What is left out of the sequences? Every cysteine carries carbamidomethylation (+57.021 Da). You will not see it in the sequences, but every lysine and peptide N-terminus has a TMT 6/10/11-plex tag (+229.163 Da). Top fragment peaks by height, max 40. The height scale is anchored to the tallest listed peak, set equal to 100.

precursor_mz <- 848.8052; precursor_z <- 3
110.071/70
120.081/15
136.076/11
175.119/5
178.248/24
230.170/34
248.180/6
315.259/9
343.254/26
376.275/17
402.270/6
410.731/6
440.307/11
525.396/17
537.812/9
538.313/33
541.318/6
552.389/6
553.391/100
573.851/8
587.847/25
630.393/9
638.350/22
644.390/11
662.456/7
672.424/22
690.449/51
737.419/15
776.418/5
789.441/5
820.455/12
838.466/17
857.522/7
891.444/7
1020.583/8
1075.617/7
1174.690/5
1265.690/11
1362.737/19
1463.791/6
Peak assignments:
y1 +R 175.119
y5 630.393
y7 +NL 857.522
y8 +Y 1020.583
y11 +GST 1265.690
y12 +P 1362.737
y13 +T 1463.791
b1 +L 343.254
b2 +P 440.307
b3 +L 553.391
b4 +H 690.449
b5++ +L 402.270
b7++ +YD 541.318
a1 315.259
a3 525.396
a4 662.456
Imm-H 110.071
Imm-Y 136.076
intact tag 230.170
Interpretation: LPLHLYDTPGSTYNLQILTR
Confidence: very strong
Monoisotopic mass: 2543.3951 Da
Error: -0.5 ppm
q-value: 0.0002
Source protein: E3 ubiquitin-protein ligase HECTD1 (HECTD1, Q9ULT8)
Protein positions: 978-997
Species: Homo sapiens
Stretches of unproven order: Y6-D7, G10-T12, N14-L15, Q16-T19

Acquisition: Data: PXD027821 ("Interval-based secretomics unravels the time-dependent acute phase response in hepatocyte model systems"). Biological source: Homo sapiens. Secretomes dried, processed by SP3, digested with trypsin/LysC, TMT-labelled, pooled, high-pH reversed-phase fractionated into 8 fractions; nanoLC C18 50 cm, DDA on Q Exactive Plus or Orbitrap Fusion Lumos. Sample conditions: material: secretome (cell culture supernatant). Proteins were digested with trypsin.